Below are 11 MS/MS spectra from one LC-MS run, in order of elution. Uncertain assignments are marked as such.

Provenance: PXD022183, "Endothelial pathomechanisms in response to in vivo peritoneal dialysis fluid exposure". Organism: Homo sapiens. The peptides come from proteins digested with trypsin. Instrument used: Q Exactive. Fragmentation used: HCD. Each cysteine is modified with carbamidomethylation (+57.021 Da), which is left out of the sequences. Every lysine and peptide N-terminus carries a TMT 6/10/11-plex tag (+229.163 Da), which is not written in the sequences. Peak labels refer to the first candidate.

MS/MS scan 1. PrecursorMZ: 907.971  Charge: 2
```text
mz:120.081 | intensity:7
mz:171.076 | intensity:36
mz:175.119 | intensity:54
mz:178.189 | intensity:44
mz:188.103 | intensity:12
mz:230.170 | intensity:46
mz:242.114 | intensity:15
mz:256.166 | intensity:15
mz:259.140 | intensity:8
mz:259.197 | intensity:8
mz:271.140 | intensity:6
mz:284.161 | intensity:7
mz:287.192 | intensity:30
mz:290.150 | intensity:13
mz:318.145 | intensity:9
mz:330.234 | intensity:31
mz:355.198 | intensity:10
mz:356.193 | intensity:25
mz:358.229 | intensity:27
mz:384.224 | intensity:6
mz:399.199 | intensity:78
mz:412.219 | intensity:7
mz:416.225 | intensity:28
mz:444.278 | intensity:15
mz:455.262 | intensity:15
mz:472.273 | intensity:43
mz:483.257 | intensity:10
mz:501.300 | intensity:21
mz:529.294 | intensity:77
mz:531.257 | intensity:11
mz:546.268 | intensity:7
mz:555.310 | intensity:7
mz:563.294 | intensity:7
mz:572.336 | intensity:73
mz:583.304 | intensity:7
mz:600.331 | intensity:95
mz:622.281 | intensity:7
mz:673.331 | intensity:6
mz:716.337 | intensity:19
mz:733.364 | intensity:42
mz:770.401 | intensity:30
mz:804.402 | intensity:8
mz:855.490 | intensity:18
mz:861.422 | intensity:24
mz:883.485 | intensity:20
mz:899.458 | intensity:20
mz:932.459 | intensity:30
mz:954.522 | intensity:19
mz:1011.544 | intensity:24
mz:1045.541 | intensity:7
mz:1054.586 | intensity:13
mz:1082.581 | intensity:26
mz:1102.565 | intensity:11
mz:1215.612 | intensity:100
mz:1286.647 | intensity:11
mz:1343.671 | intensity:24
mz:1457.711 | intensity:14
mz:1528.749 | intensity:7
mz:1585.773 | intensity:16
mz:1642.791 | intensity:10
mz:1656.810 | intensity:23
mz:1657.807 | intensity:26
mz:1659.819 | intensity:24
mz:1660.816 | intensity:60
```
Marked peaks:
  175.119 y1 +R
  416.225 y4 +P[Oxidation]GA
  563.294 y5 +F
  733.364 y7 +P[Oxidation]G
  804.402 y8 +A
  861.422 y9 +G
  932.459 y10 +A
  1045.541 y11 +I
  1102.565 y12 +G
  1215.612 y13 +P[Oxidation]
  1286.647 y14 +A
  1343.671 y15 +G
  1457.711 y16 +N
  1528.749 y17 +A
  287.192 b1 +G
  358.229 b2 +A
  472.273 b3 +N
  529.294 b4 +G
  600.331 b5 +A
  770.401 b7 +P[Oxidation]G
  883.485 b8 +I
  954.522 b9 +A
  1011.544 b10 +G
  1082.581 b11 +A
  399.199 y4-NH3
  546.268 y5-NH3
  716.337 y7-NH3
  583.304 b5-NH3
  259.197 a1
  330.234 a2
  444.278 a3
  501.300 a4
  572.336 a5
  855.490 a8
  1054.586 a11
  899.458 prec-NH3^2
  171.076 internal-P[Oxidation]G
  242.114 internal-GAP[Oxidation]
  284.161 internal-P[Oxidation]GI
  318.145 internal-P[Oxidation]GF
  355.198 internal-AP[Oxidation]GI
  412.219 internal-P[Oxidation]GIAG
  483.257 internal-P[Oxidation]GIAGA
  120.081 F immonium
  230.170 intact tag
Possible peptides:
1. GANGAP[Oxidation]GIAGAP[Oxidation]GFP[Oxidation]GAR	0.75
2. anything else	0.25

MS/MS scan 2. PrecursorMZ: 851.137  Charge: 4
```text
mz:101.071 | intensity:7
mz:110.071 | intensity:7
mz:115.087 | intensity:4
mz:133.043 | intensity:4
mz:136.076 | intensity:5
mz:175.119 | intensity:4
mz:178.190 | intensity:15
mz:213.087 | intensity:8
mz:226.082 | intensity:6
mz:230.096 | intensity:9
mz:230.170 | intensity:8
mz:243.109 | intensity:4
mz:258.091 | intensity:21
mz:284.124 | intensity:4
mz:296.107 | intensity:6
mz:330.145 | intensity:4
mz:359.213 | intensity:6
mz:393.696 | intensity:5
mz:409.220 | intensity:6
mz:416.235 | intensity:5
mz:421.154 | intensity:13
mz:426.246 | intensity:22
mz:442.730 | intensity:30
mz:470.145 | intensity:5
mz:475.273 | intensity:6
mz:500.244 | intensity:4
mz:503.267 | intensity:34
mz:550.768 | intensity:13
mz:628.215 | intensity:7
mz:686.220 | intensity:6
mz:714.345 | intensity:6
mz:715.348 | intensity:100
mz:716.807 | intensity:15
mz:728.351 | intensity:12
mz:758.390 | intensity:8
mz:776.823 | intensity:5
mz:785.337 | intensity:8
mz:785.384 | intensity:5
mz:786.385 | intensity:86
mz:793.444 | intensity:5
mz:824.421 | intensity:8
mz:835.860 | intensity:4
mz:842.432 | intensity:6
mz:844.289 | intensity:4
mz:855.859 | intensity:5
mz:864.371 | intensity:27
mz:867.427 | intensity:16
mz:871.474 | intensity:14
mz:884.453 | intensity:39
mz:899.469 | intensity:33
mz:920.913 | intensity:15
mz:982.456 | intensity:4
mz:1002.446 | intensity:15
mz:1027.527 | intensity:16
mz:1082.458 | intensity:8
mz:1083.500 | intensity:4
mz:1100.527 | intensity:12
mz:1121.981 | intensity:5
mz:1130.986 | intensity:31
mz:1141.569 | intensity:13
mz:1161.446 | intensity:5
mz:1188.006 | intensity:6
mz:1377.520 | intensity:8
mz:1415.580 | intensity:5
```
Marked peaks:
  175.119 y1 +R
  426.246 y4 +PGP
  884.453 y8
  442.730 y8^2
  500.244 y9^2 +N[Deamidated]
  1100.527 y10 +T
  550.768 y10^2
  716.807 y13^2 +GCD
  785.337 y14^2 +H
  835.860 y15^2 +T
  864.371 y16^2 +G
  920.913 y17^2 +I
  1002.446 y18^2 +Y
  1082.458 y19^2 +C
  1130.986 y20^2 +P
  1188.006 y21^2 +N
  359.213 b1 +E
  416.235 b2 +G
  503.267 b3 +S
  715.348 b5 +PD
  786.385 b6 +A
  899.469 b7 +L
  1027.527 b8 +Q
  1141.569 b9 +N
  409.220 y4-NH3
  867.427 y8-NH3
  982.456 y9-NH3
  1083.500 y10-NH3
  1415.580 y13-NH3
  776.823 y14-NH3^2
  855.859 y16-NH3^2
  1121.981 y20-H2O^2
  475.273 a3
  758.390 a6
  871.474 a7
  213.087 internal-PD
  230.096 internal-PC-CO
  243.109 internal-QN
  258.091 internal-PC
  284.124 internal-PDA
  421.154 internal-PCY
  470.145 internal-HGCD
  101.071 Q immonium
  110.071 H immonium
  133.043 C(cam) immonium
  136.076 Y immonium
  230.170 intact tag
Possible peptides:
1. EGSPDALQNPCYIGTHGCDTN[Deamidated]AACRPGPR	0.99
Share of listed intensity explained: 87%

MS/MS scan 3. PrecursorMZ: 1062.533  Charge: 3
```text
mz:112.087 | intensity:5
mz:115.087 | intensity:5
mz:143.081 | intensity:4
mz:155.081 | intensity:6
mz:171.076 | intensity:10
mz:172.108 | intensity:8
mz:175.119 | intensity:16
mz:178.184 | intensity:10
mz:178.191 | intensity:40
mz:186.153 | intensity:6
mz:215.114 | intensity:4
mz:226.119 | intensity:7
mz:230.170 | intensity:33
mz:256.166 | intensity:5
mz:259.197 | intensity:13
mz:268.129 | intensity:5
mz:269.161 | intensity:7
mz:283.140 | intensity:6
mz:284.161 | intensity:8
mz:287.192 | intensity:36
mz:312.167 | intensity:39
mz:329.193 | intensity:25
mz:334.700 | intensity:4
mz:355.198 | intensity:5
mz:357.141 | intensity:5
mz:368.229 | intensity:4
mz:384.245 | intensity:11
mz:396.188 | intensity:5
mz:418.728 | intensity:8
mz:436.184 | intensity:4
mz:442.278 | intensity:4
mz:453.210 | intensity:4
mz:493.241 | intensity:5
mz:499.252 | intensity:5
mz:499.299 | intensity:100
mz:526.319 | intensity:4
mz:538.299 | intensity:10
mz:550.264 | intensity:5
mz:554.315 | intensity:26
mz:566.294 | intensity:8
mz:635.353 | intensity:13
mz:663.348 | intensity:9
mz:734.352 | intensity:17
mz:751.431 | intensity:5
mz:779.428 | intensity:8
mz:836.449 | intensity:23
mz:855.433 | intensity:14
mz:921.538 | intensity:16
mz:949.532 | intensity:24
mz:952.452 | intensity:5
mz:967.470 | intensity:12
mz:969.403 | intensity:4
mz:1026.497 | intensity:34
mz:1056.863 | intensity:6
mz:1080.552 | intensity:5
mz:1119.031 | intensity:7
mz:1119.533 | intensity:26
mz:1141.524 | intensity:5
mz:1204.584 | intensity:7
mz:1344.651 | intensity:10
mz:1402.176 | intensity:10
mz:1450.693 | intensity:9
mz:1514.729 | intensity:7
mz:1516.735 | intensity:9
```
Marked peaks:
  175.119 y1 +R
  329.193 y3 +PG
  442.278 y4 +L
  499.299 y5 +G
  855.433 y9
  1026.497 y11 +GN
  1141.524 y12 +D
  734.352 y15^2 +P[Oxidation]GR
  1119.031 y24^2
  287.192 b1 +G
  384.245 b2 +P
  554.315 b4 +P[Oxidation]G
  779.428 b6 +PQ
  836.449 b7 +G
  949.532 b8 +L
  1080.552 b21^2
  215.114 y2-NH3
  312.167 y3-NH3
  952.452 y10-NH3
  259.197 a1
  526.319 a4
  751.431 a6
  921.538 a8
  1056.863 prec-NH3^3
  143.081 internal-P[Oxidation]G-CO
  155.081 internal-GP
  171.076 internal-P[Oxidation]G
  226.119 internal-PQ
  268.129 internal-PP[Oxidation]G
  283.140 internal-GPQ
  284.161 internal-GLP[Oxidation]
  355.198 internal-P[Oxidation]GLA
  357.141 internal-GEP[Oxidation]G
  396.188 internal-P[Oxidation]GPQ
  453.210 internal-P[Oxidation]GPQG
  493.241 internal-PP[Oxidation]GPQ
  550.264 internal-PP[Oxidation]GPQG
  566.294 internal-P[Oxidation]GPQGL
  112.087 R-NH3 immonium
  230.170 intact tag
Possible peptides:
1. GPP[Oxidation]GPQGLP[Oxidation]GLAGTAGEP[Oxidation]GRDGNPGSDGLPGR	0.40
2. anything else	0.60

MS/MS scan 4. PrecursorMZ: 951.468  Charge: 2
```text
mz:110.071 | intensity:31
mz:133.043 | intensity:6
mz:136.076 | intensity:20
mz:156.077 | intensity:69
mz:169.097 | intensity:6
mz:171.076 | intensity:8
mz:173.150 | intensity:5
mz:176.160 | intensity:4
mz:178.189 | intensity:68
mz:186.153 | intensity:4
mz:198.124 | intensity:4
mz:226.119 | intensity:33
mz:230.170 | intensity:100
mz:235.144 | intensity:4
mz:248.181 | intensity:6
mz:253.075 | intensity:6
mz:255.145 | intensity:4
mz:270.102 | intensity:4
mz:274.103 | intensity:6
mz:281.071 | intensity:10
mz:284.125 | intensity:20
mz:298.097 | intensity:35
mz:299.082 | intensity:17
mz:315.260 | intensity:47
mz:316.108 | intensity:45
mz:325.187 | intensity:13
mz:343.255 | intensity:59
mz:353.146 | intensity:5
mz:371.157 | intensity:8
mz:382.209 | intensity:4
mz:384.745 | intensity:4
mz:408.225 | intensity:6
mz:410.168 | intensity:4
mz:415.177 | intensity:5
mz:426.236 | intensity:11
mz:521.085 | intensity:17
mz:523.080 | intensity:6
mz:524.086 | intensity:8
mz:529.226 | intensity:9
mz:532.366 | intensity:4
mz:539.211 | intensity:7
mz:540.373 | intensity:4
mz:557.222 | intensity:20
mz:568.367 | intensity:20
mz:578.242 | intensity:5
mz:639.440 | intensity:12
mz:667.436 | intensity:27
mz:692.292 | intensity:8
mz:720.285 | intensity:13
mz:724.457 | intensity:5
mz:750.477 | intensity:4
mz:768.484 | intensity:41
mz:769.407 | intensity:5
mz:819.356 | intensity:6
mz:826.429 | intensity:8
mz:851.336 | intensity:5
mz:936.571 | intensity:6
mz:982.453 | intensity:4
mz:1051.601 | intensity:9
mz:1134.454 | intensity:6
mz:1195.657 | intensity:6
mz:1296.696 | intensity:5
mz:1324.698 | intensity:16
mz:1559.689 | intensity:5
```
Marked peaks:
  156.077 y1 +H
  316.108 y2 +C
  415.177 y3 +V
  578.242 y4 +Y
  851.336 y7 +SGE
  1134.454 y10 +PAD
  1559.689 y14
  343.255 b1 +I
  568.367 b3 +PQ
  667.436 b4 +V
  768.484 b5 +T
  936.571 b7 +PA
  1051.601 b8 +D
  1195.657 b10 +SG
  1324.698 b11 +E
  298.097 y2-H2O
  750.477 b5-H2O
  315.260 a1
  540.373 a3
  639.440 a4
  1296.696 a11
  169.097 internal-PA
  198.124 internal-PQ-CO
  226.119 internal-PQ
  274.103 internal-ADS
  284.125 internal-PAD
  325.187 internal-PQV
  371.157 internal-PADS
  426.236 internal-PQVT
  557.222 internal-PADSGE
  110.071 H immonium
  133.043 C(cam) immonium
  136.076 Y immonium
  230.170 intact tag
Possible peptides:
1. IPQVTPADSGEYVCH	0.99
Share of listed intensity explained: 73%

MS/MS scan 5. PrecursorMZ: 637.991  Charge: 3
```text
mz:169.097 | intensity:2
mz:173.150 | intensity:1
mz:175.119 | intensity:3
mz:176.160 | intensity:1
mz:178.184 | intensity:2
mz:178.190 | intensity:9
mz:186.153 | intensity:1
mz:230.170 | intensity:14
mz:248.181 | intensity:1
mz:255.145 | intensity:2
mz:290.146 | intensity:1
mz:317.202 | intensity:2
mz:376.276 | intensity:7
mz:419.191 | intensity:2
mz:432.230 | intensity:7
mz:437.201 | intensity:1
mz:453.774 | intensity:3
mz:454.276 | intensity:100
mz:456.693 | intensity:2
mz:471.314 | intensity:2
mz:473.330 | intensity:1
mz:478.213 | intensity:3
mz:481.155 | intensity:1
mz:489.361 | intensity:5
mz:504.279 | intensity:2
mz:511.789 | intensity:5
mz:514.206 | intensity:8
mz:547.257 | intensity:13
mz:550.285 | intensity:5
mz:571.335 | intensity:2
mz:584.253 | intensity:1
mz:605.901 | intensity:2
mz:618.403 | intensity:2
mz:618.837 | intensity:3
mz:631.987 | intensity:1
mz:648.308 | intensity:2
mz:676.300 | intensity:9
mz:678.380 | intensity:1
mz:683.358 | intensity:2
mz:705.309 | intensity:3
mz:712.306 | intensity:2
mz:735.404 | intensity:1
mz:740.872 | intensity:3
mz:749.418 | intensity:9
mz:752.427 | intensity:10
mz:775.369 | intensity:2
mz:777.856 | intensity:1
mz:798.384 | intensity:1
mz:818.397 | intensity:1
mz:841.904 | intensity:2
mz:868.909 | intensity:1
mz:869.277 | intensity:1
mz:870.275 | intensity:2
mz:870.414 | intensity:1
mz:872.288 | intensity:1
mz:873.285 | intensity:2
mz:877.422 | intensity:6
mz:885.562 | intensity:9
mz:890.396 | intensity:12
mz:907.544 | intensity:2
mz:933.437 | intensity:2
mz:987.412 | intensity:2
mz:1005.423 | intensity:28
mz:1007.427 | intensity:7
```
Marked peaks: nothing assigned
Possible peptides: none found

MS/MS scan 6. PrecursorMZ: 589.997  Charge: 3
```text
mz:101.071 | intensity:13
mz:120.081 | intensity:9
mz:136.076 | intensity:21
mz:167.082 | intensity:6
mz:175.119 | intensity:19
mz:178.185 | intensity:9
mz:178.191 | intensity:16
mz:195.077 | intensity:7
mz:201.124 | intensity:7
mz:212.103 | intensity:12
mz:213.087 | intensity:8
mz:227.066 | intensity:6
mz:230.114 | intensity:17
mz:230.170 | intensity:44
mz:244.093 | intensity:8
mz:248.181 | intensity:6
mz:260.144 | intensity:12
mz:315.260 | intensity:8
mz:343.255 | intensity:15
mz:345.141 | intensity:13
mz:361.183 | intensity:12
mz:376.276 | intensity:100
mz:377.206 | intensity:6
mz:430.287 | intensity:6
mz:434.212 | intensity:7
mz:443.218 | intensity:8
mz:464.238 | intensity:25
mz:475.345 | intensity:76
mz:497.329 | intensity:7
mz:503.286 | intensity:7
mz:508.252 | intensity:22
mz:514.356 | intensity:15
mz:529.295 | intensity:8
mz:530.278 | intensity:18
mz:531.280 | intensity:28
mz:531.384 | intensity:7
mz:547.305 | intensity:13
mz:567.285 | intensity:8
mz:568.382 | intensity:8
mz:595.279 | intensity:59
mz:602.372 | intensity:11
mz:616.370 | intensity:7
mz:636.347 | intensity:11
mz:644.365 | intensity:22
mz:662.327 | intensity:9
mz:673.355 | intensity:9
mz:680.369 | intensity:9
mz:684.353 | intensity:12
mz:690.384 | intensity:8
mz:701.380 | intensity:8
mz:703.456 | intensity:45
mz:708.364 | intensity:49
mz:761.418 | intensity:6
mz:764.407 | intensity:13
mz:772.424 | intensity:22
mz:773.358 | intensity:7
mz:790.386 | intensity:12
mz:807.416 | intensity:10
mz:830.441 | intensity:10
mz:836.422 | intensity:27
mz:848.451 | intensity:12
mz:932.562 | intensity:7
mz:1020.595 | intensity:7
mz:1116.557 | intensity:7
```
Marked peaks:
  376.276 y1 +K
  475.345 y2 +V
  703.456 y4 +DL
  932.562 y6 +TQ
  377.206 b1 +M[Oxidation]
  464.238 b2 +S
  595.279 b3 +M
  708.364 b4 +L
  836.422 b5 +Q
  644.365 y9-NH3^2
  531.280 b3-CH4SO
  772.424 b5-CH4SO
  1116.557 b8-CH4SO
  567.285 a3
  680.369 a4
  212.103 internal-QT-H2O
  230.114 internal-QT
  244.093 internal-QD
  345.141 internal-TQD
  101.071 Q immonium
  230.170 intact tag
Possible peptides:
1. M[Oxidation]SMLQTQDLVK	0.99
Share of listed intensity explained: 58%

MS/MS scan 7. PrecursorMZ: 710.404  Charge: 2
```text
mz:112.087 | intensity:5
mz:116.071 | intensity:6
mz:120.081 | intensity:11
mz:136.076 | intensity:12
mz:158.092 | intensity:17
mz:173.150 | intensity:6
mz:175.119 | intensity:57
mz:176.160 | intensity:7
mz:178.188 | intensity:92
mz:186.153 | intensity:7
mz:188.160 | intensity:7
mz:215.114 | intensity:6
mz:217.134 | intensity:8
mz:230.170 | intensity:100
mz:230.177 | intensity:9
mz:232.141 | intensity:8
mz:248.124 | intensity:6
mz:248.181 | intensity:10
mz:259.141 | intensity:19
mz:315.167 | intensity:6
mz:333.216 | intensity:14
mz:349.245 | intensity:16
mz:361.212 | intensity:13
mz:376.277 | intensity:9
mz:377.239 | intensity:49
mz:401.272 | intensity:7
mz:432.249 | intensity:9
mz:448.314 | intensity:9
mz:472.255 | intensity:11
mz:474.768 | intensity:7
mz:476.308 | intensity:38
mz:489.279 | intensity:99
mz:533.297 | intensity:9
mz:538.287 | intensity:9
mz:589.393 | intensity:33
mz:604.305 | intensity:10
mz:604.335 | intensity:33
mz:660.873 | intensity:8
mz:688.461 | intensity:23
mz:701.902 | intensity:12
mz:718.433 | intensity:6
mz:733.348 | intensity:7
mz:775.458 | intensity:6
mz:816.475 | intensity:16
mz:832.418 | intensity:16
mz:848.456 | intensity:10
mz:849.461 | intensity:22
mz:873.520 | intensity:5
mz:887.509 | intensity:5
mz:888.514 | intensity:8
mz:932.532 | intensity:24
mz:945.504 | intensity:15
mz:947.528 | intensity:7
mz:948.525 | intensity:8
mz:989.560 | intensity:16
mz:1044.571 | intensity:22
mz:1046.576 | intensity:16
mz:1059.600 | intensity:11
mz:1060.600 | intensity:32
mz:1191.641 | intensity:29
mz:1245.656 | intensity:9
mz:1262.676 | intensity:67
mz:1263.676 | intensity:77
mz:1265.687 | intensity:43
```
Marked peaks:
  175.119 y1 +R
  232.141 y2 +G
  816.475 y7
  887.509 y8 +A
  1059.600 y10 +AT
  361.212 b1 +M
  432.249 b2 +A
  533.297 b3 +T
  604.335 b4 +A
  848.456 b6 +PF
  947.528 b7 +V
  158.092 y1-NH3
  215.114 y2-NH3
  333.216 a1
  112.087 R-NH3 immonium
  120.081 F immonium
  230.170 intact tag
  948.525 b7+i
Possible peptides:
1. MATAPFVQIGR	0.99
Share of listed intensity explained: 26%

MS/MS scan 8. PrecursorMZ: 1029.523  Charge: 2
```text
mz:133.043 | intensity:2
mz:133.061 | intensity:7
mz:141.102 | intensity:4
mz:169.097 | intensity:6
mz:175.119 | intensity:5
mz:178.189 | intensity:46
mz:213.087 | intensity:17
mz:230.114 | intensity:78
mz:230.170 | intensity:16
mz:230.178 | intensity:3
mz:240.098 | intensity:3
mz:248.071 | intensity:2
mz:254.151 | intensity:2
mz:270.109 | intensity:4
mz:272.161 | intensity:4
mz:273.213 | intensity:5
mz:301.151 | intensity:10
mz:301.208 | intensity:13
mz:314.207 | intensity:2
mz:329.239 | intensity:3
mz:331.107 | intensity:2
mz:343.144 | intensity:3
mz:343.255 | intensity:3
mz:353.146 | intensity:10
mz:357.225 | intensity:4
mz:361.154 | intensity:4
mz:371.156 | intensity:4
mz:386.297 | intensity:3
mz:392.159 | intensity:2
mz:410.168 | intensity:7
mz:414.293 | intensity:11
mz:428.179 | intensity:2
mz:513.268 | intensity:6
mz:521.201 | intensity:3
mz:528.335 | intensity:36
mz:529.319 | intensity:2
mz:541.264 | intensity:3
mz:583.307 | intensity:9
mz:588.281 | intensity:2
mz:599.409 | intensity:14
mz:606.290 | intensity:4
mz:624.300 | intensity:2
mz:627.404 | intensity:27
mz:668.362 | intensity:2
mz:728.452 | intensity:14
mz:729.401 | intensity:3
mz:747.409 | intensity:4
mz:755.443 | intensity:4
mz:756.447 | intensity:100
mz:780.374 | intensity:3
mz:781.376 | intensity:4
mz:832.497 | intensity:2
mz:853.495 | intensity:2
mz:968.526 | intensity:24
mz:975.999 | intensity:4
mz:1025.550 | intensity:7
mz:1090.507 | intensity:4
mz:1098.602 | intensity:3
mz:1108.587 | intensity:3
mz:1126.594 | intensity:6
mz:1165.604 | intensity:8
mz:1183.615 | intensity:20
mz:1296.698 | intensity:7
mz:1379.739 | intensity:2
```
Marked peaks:
  133.061 y1 +N
  230.114 y2 +P
  301.151 y3 +A
  301.208 b1 +A
  414.293 b2 +L
  528.335 b3 +N
  627.404 b4 +V
  756.447 b5 +E
  853.495 b6 +P
  968.526 b7 +D
  1025.550 b8 +G
  1126.594 b9 +T
  1183.615 b10 +G
  1296.698 b11 +L
  213.087 y2-NH3
  1108.587 b9-H2O
  1165.604 b10-H2O
  1379.739 b12-H2O
  273.213 a1
  386.297 a2
  599.409 a4
  728.452 a5
  1098.602 a9
  141.102 internal-AP-CO
  169.097 internal-AP
  248.071 internal-CS
  254.151 internal-TGL-H2O
  270.109 internal-PDG
  272.161 internal-TGL
  343.144 internal-CSL-H2O
  361.154 internal-CSL
  371.156 internal-PDGT
  428.179 internal-PDGTG
  541.264 internal-PDGTGL
  133.043 C(cam) immonium
  230.170 intact tag
Possible peptides:
1. ALNVEPDGTGLTCSLAPN	0.99
Share of listed intensity explained: 76%

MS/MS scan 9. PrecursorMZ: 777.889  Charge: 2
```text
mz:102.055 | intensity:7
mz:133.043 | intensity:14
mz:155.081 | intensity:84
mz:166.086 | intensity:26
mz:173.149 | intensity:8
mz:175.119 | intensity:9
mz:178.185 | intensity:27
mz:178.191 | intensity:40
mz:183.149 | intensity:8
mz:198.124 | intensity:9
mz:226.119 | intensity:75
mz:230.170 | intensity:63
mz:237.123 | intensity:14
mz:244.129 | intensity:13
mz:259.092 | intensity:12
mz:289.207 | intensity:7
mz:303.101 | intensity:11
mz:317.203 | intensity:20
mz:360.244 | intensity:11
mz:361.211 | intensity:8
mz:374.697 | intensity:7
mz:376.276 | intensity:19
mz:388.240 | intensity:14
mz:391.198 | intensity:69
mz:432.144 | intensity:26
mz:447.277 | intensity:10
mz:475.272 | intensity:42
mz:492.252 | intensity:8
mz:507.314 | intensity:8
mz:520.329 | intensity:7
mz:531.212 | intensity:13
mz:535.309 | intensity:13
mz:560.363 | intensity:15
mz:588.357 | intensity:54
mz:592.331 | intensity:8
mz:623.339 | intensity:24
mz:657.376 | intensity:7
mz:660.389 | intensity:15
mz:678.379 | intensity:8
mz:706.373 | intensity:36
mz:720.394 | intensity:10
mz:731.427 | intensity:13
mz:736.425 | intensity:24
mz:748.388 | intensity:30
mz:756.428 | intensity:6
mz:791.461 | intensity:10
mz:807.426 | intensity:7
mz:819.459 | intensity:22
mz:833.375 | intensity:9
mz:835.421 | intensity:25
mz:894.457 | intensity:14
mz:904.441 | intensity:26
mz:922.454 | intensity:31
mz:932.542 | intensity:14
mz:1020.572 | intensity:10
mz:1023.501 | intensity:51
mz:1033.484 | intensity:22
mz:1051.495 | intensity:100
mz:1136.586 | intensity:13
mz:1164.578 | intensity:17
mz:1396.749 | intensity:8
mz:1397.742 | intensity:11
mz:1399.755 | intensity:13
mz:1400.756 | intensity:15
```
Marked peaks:
  166.086 y1 +F
  237.123 y2 +A
  391.198 y4 +PG
  317.203 b1 +S
  475.272 b3 +GT
  588.357 b4 +I
  748.388 b5 +C
  835.421 b6 +S
  922.454 b7 +S
  1051.495 b8 +E
  1164.578 b9 +L
  904.441 b7-H2O
  1033.484 b8-H2O
  289.207 a1
  447.277 a3
  560.363 a4
  720.394 a5
  807.426 a6
  894.457 a7
  1023.501 a8
  1136.586 a9
  226.119 internal-PGA
  102.055 E immonium
  133.043 C(cam) immonium
  230.170 intact tag
Possible peptides:
1. SGTICSSELPGAF	0.99
Share of listed intensity explained: 56%

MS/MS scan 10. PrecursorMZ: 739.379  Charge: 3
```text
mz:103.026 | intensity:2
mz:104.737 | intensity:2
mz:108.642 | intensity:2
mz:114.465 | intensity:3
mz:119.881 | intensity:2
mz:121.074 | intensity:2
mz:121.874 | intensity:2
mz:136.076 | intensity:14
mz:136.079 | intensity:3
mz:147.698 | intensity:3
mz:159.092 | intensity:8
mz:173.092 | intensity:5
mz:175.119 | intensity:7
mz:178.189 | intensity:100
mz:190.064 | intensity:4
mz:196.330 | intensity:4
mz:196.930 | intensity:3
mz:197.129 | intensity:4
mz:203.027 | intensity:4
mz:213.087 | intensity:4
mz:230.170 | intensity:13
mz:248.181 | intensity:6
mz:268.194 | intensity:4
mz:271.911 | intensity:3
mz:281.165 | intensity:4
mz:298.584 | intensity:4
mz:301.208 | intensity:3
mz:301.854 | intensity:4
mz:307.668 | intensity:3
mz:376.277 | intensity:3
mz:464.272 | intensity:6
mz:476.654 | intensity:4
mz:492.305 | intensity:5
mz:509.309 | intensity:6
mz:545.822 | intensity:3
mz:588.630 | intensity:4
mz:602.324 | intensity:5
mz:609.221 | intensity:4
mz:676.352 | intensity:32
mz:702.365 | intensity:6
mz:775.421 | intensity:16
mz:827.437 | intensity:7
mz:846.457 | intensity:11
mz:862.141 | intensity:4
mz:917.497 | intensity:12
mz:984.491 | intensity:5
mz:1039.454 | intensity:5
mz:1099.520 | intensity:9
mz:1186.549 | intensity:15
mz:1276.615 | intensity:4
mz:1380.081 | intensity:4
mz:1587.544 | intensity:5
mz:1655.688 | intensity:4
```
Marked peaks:
  175.119 y1 +R
  984.491 y8
  1099.520 y9 +D
  1186.549 y10 +S
  301.208 b1 +A
  464.272 b2 +Y
  676.352 b4 +PD
  775.421 b5 +V
  846.457 b6 +A
  917.497 b7 +A
  136.076 Y immonium
  159.092 W immonium
  230.170 intact tag
Possible peptides:
1. AYPDVAALSDGYW[Trp->Kynurenin]VVSNR	0.80
2. anything else	0.20

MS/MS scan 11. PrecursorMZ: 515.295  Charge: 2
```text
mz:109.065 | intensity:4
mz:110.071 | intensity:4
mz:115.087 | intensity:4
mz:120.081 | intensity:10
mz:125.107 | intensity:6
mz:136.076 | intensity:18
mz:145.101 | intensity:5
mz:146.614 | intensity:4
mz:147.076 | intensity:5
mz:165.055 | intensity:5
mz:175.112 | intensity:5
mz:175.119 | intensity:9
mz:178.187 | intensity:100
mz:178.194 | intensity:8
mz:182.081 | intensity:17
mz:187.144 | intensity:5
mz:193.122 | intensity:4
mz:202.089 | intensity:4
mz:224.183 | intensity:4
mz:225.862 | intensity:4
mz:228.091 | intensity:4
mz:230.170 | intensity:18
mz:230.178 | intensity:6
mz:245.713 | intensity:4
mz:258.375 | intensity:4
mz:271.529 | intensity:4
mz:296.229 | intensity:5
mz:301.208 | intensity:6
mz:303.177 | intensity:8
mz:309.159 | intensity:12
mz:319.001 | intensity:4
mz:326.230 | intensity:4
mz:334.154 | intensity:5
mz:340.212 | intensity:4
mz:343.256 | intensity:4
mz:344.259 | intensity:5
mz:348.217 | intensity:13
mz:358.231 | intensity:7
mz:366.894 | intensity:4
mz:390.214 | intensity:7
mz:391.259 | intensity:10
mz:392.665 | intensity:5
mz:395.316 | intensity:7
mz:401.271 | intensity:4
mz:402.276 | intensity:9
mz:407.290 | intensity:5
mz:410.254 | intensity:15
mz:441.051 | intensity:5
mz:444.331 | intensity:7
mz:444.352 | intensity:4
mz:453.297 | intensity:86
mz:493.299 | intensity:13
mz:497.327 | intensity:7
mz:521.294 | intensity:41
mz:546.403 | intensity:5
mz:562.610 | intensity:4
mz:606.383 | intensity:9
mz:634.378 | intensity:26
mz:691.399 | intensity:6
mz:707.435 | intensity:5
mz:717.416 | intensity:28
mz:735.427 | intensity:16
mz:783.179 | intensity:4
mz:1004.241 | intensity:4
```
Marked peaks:
  182.081 y1 +Y
  301.208 b1 +A
  358.231 b2 +G
  521.294 b3 +Y
  634.378 b4 +L
  735.427 b5 +T
  717.416 b5-H2O
  493.299 a3
  606.383 a4
  707.435 a5
  136.076 Y immonium
  230.170 intact tag
Possible peptides:
1. AGYLTLY	0.98
Share of listed intensity explained: 30%